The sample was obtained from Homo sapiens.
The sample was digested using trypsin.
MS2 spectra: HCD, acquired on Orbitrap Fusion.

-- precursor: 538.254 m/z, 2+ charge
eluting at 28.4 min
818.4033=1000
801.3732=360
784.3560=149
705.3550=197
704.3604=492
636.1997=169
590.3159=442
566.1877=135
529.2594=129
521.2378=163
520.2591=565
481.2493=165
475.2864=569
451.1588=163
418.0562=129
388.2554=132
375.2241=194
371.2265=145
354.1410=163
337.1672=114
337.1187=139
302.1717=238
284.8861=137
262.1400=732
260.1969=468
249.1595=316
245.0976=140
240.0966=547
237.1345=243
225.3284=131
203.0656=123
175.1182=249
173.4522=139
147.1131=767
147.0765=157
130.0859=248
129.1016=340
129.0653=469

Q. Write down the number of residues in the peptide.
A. 9 amino acid residues.

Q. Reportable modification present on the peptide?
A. Nope.

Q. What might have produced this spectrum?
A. EQNNDSQLK (99%)

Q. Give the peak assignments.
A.
129.1016,y1-H2O
130.0859,y1-NH3
147.1131,y1
203.0656,int DS
240.0966,b2-H2O
260.1969,y2
354.1410,b3-H2O
371.2265,y3-NH3
388.2554,y3
475.2864,y4
590.3159,y5
704.3604,y6
801.3732,y7-NH3
818.4033,y7

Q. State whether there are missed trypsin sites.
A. No.

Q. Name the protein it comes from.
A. Structural maintenance of chromosomes protein 2 (SMC2, O95347), residues 901 to 909.

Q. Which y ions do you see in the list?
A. y1, y2, y3, y4, y5, y6 and y7.